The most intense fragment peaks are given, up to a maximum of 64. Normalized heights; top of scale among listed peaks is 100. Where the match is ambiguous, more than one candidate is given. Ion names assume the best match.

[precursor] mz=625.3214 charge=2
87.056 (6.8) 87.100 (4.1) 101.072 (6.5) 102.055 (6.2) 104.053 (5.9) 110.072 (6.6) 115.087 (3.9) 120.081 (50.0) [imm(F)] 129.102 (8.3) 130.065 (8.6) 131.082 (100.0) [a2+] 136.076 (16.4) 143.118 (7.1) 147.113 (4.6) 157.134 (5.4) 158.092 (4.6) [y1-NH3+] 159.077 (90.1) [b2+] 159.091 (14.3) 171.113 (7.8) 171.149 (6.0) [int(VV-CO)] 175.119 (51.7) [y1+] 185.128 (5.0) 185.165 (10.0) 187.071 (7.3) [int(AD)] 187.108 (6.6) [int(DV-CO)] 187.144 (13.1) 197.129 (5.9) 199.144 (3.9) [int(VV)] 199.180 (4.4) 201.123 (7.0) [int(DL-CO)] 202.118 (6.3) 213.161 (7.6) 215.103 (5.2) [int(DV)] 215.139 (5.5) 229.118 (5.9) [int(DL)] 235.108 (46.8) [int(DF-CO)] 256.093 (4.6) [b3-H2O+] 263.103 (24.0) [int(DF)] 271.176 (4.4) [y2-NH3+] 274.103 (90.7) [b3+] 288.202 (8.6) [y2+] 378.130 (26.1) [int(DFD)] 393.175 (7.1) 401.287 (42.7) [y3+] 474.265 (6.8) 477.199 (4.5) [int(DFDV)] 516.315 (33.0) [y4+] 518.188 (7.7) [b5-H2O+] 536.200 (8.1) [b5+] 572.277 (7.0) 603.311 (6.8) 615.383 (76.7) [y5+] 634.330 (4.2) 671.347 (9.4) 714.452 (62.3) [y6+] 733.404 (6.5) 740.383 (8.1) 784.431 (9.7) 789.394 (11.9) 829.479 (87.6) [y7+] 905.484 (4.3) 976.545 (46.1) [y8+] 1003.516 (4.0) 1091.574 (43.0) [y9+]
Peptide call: SADFDVVDLIR, probability 90%
Elemental formula: C55H88N14O19
Calculated mass: 1248.6350 Da
Error: -5.4 ppm
Intensity explained: 79%
Bond coverage: 9 of 10
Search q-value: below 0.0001
Protein match: Thymidine phosphorylase (deoA, Q0RRG3)
Location: 2-12
Protein's organism: Frankia alni
Order not fixed by the main ion series: S1-A2

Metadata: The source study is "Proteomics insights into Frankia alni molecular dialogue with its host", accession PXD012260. Organism(s): Frankia alni ACN14a. The sample: strain: ACN14a. The protein sample was treated with trypsin for digestion. Acquisition instrument: Q Exactive.